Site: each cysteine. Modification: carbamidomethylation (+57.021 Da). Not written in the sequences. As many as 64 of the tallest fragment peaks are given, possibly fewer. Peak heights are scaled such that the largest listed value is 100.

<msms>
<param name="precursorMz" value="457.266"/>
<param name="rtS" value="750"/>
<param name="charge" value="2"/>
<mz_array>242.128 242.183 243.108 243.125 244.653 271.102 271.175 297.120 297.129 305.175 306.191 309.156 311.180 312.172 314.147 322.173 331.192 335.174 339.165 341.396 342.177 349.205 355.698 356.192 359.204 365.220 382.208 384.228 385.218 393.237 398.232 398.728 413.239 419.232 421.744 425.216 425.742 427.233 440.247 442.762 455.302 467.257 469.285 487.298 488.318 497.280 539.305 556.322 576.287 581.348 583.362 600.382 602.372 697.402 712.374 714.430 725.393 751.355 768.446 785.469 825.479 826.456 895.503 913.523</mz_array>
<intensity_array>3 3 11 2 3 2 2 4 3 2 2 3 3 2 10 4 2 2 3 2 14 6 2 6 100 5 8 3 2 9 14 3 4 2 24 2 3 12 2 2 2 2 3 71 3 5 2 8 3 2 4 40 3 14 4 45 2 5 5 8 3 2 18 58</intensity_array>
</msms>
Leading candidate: AGANLKPSR
Conf.: 99%
Also possible: -
PTMs: none; Elemental formula: C38H68N14O12; Monoisotopic mass: 912.5141 Da; Intensity explained: 75%; Cleavages seen: 6 of 8; Protein: PaaI-family thioesterase (CCNA_03760, A0A0H3CE86); Residues: 147-155; Observed mass: 912.517 Da; Order taken from the database: P7-R9
Ions assigned:
243.11: GAN internal
297.12: b4-NH3
314.15: b4
342.18: y3-NH3
349.21: y6-NH3++
356.19: GANL internal
359.20: y3
384.23: y7-H2O++
393.24: y7++
413.24: y8-NH3++
421.74: y8++
427.23: b5
469.29: y4-H2O
487.30: y4
583.36: y5-NH3
600.38: y5
697.40: y6-NH3
714.43: y6
768.45: y7-NH3
785.47: y7
913.52: precursor

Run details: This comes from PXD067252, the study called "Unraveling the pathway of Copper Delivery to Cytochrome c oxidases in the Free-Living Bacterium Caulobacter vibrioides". Species: Caulobacter vibrioides NA1000. Conditions of this sample: strain: NA1000; material: whole cells. Digested with trypsin. The data come from timsTOF Pro.